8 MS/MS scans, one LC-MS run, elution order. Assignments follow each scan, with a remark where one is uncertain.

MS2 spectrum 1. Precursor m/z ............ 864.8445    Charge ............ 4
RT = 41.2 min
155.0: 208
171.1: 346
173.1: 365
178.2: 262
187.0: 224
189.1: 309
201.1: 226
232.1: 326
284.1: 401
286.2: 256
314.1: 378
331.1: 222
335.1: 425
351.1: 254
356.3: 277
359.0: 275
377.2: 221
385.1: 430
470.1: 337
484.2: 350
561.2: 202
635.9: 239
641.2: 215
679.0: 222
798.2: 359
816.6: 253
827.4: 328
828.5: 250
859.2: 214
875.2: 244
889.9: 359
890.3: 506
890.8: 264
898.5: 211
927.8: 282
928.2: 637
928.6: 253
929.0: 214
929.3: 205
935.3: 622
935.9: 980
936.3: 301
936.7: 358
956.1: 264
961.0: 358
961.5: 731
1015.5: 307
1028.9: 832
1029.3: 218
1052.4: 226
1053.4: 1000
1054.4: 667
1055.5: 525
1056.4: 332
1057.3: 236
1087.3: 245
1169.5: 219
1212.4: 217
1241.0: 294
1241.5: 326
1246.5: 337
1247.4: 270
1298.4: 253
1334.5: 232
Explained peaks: {"335.1": "y2 +C[+57.0215]R", "956.1": "y7", "1053.4": "y8 +P", "935.3": "y15++", "1212.4": "y20++", "827.4": "y21+++ +G", "1298.4": "y22++ +D", "927.8": "y24+++ +DA", "961.0": "y25+++ +V", "1052.4": "y27+++ +DC[+57.0215]", "201.1": "b2 +LS", "859.2": "b17++", "173.1": "a2", "1054.4": "y8 isotope"}
Putative IDs: {"LSTDC[+57.0215]VDADGSSHAD[+57.0215]GAEWTRDPC[+57.0215]TAC[+57.0215]EC[+57.0215]R": 0.15, "LSTDC[+57.0215]VDADGSSH[+57.0215]ADGAEWTRDPC[+57.0215]TAC[+57.0215]EC[+57.0215]R": 0.05, "[+57.0215]-LSTDC[+57.0215]VDADGSSHADGAEWTRDPC[+57.0215]TAC[+57.0215]EC[+57.0215]R": 0.05}
Same sequence; the site is what is uncertain.

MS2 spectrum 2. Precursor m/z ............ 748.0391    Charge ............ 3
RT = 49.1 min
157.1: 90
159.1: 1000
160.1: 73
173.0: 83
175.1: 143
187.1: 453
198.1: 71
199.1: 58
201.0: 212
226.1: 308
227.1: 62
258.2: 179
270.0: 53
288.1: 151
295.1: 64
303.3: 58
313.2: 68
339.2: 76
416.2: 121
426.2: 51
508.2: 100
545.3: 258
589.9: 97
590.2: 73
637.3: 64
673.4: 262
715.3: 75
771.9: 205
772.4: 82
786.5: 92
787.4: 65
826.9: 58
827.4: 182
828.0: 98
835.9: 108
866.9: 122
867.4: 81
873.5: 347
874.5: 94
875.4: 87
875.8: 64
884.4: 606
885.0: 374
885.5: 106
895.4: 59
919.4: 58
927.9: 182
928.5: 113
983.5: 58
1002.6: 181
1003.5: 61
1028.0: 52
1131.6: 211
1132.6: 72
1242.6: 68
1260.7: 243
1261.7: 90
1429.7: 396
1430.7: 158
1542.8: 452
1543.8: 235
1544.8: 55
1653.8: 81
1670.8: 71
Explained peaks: {"175.1": "y1 +R", "673.4": "y5", "1429.7": "y11", "715.3": "y11++", "772.4": "y12++ +N", "159.1": "b2 +GT", "884.4": "b8", "157.1": "y1-H2O", "258.2": "y2-H2O", "885.0": "y14-H2O++", "867.4": "b8-NH3", "1430.7": "y11 isotope"}
Putative IDs: {"GTHC[+57.0215]SRNAYM[+15.9949]LVYRLQTR": 0.15, "HPAWPQKSVWH[+57.0215]GSDPSGRR": 0.10, "HPAWPQK[+57.0215]SVWHGSDPSGRR": 0.05}

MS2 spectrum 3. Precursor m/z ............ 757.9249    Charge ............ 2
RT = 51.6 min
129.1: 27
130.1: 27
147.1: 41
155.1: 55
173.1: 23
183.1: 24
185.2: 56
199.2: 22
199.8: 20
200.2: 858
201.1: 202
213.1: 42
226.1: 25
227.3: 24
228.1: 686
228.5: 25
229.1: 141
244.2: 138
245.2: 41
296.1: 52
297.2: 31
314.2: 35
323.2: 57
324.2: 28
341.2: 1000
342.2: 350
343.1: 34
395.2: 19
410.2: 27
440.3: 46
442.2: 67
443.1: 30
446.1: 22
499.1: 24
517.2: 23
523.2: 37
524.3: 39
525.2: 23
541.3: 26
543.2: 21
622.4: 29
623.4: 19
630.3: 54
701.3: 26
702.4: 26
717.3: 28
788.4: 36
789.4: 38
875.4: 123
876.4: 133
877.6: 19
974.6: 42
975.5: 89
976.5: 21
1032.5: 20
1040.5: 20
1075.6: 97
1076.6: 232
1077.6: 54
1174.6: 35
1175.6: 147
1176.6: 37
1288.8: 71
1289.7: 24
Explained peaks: {"147.1": "y1 +K", "244.2": "y2 +P", "341.2": "y3 +P", "173.1": "b2 +DG", "1075.6": "b11", "1174.6": "b12 +V", "129.1": "y1-H2O", "130.1": "y1-NH3", "226.1": "y2-H2O", "323.2": "y3-H2O", "788.4": "y9-NH3", "155.1": "b2-H2O"}
Putative IDs: {"DGKRRPGPGPGVPPK": 0.40, "PDQPLKVMPAPPPK": 0.20}
The fragments do not clearly separate these candidates.

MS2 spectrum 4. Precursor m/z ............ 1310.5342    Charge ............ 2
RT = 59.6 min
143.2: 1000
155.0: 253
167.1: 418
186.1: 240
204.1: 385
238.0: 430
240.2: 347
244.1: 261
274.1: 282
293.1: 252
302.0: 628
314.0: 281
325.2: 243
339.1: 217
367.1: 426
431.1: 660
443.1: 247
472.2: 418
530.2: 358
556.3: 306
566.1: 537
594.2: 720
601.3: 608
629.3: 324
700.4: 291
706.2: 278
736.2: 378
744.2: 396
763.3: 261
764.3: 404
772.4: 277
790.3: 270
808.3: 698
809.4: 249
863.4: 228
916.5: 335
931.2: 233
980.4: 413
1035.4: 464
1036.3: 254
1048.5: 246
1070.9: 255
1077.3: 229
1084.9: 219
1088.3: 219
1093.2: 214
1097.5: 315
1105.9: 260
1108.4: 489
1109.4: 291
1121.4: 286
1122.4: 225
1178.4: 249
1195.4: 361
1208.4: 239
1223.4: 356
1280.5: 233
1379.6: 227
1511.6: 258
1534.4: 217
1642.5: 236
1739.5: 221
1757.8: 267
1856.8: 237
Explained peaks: {"1195.4": "y10", "1642.5": "y14", "1757.8": "y15 +D", "1856.8": "y16 +V", "325.2": "b3 +[+57.0215]-LPG", "472.2": "b4 +M[+15.9949]", "601.3": "b5 +E", "764.3": "b6 +Y", "863.4": "b7 +V", "1178.4": "y10-NH3", "1739.5": "y15-H2O", "143.2": "a1", "240.2": "a2", "736.2": "y12++ or a6", "1035.4": "y9 or b9"}
Putative IDs: {"[+57.0215]-LPGM[+15.9949]EYVDGDFQC[+57.0215]HTFDSSNVE": 0.40}

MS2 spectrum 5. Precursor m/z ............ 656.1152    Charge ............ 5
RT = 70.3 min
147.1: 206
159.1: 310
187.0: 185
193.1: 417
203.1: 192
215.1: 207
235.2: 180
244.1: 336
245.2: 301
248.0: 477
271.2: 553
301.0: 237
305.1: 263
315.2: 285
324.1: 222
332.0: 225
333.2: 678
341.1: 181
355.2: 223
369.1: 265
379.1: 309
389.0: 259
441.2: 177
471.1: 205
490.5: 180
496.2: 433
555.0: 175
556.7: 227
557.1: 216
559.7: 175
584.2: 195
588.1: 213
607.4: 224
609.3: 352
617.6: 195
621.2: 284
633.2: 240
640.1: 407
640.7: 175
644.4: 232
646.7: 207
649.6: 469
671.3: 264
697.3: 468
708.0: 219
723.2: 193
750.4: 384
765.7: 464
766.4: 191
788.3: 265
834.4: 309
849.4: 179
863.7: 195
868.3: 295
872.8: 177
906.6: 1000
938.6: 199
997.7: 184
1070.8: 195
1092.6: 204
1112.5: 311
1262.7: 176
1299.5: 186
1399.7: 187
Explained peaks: {"147.1": "y1 +K", "332.0": "y3 +GQ", "389.0": "y4 +G", "490.5": "y5 +T", "244.1": "b2 +[+57.0215]-GE", "868.3": "b16++", "315.2": "b3 or y3-NH3"}
Putative IDs: {"[+57.0215]-GEAQSGNQHPEEGKTQRPLDVEDAGVTGGQK": 0.30}

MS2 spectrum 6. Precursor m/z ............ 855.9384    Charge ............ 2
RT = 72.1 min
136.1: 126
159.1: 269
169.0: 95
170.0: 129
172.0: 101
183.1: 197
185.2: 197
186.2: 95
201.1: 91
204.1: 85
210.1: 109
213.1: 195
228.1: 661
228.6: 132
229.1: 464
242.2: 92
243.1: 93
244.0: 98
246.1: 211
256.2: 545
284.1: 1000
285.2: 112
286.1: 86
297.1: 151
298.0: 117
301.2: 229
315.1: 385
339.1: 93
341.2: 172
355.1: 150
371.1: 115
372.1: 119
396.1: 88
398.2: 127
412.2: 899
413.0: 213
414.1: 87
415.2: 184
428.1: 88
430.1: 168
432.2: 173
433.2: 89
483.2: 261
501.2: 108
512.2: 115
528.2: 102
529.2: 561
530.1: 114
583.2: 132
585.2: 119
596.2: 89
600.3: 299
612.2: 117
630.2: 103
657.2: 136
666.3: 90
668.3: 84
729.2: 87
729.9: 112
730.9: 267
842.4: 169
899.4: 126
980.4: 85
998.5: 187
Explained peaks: {"246.1": "y2 +QV", "432.2": "y3 +W", "529.2": "y4 +P", "600.3": "y5 +A", "213.1": "b2 +IV", "842.4": "b8", "228.1": "y2-H2O", "415.2": "y3-NH3", "980.4": "b10-H2O", "185.2": "a2", "371.1": "a4", "998.5": "y9 or b10", "159.1": "imm. W", "530.1": "y4 isotope"}
Putative IDs: {"IVEGQDAEVGLAPWQV": 0.90}

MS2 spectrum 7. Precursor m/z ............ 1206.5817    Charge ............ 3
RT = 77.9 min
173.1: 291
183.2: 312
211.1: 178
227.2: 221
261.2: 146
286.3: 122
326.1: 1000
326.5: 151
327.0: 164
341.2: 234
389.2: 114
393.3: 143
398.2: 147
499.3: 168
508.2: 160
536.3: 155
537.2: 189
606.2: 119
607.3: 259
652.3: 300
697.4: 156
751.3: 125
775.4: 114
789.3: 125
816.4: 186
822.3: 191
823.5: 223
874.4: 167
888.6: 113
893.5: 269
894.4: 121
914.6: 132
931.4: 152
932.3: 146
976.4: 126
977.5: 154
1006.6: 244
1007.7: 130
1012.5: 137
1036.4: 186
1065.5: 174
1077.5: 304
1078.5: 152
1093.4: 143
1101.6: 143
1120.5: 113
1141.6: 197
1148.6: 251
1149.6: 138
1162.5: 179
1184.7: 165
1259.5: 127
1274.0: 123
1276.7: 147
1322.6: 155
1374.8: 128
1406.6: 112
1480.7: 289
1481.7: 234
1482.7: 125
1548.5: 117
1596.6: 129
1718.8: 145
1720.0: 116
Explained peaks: {"261.2": "y2 +NK", "537.2": "y4 +YI", "652.3": "y5 +D", "751.3": "y6 +V", "822.3": "y7 +A", "893.5": "y8 +A", "1006.6": "y9 +L", "1077.5": "y10 +A", "1148.6": "y11 +A", "1276.7": "y12 +Q", "888.6": "y16++", "1406.6": "y25++", "1259.5": "y12-NH3", "183.2": "b2-H2O", "393.3": "b4-H2O", "508.2": "b5-H2O", "1162.5": "b21-H2O++", "173.1": "a2", "894.4": "y8 isotope", "1007.7": "y9 isotope", "1149.6": "y11 isotope"}
Putative IDs: {"SIPLDPIAGYKEPAC[+57.0215]DDPDTE[+57.0215]QAALAAVDYINK": 0.15, "SIPLDPIAGYKEPAC[+57.0215]DDPD[+57.0215]TEQAALAAVDYINK": 0.10}
Same sequence; the site is what is uncertain.

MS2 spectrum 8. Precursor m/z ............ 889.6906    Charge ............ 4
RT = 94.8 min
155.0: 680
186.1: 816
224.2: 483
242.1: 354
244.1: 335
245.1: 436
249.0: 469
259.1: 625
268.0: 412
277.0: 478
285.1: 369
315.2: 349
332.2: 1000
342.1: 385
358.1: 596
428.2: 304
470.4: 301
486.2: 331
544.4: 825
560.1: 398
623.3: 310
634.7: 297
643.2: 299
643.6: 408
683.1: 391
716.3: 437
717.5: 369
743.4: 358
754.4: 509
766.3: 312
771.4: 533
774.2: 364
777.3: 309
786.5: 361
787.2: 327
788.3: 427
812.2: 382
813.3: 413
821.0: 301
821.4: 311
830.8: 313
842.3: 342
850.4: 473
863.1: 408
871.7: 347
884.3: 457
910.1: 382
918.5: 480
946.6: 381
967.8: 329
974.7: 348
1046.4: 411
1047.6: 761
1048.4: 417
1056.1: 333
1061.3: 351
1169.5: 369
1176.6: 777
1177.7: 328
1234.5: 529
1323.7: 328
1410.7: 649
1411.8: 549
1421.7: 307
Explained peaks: {"332.2": "y2 +K[+57.0215]K", "544.4": "y4 +LV", "643.2": "y5 +V", "771.4": "y6 +Q", "918.5": "y7 +F", "1047.6": "y8 +E", "1176.6": "y9 +E", "1323.7": "y10 +F", "1410.7": "y11 +S", "1169.5": "y20++", "1234.5": "y21++ +E", "155.0": "b2 +GP", "242.1": "b3 +S", "813.3": "b8", "1048.4": "y8 isotope", "1177.7": "y9 isotope", "1411.8": "y11 isotope"}
Putative IDs: {"GPSTLDELFEELDKNGDGEVSFEEFQVLVK[+57.0215]K": 0.50, "GPSTLDELFEELDKNGDGEVSFEEFQVLVKK[+57.0215]": 0.20}
Same sequence; the site is what is uncertain.

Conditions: Proteolysis was carried out with trypsin. MS/MS fragmentation: HCD. Fragments were measured at unit resolution, so match them within 0.5 m/z.